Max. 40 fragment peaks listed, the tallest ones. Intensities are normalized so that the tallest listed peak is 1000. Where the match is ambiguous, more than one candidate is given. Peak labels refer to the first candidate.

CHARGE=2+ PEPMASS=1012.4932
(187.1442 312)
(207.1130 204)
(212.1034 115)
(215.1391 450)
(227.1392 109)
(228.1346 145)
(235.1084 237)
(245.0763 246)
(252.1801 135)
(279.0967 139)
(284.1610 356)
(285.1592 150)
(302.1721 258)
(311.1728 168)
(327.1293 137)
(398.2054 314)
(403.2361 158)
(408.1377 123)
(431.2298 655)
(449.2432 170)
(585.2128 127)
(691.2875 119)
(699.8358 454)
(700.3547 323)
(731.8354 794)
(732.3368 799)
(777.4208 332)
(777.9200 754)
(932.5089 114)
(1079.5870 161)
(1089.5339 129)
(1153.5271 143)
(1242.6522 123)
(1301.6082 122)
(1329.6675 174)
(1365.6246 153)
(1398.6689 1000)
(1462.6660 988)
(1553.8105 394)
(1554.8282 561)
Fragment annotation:
* 187.1442 = a2
* 215.1391 = b2
* 284.1610 = b3-H2O
* 302.1721 = b3
* 431.2298 = y3
* 449.2432 = b4
* 699.8358 = y12-CH4SO²⁺
* 731.8354 = y12²⁺
* 732.3368 = y12²⁺+i
* 1089.5339 = y9-CH4SO
* 1153.5271 = y9
* 1301.6082 = y11-CH4SO
* 1365.6246 = y11
* 1398.6689 = y12-CH4SO
* 1462.6660 = y12
Candidates, best first:
1. TISFIPPDGEFELM[+15.9949]SYR[+6.0201] - 0.90
Modifications: oxidation on M14 and a heavy SILAC label on R17
Formula: C86[13C]6H136N20O29S
Organism: Homo sapiens
Order not shown by the fragments: T1-I2, P7-D8, G9-M14, S15-R17

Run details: Species of origin: Homo sapiens. Conditions of this sample: strain: HAP1; material: cells; dose: 5 µM; time: 4 hours; extract: diGly (ubiquitin remnant) peptide enrichment. Proteolytic enzyme: trypsin. The measurements used Q Exactive Plus as the mass spectrometer and HCD for fragmentation.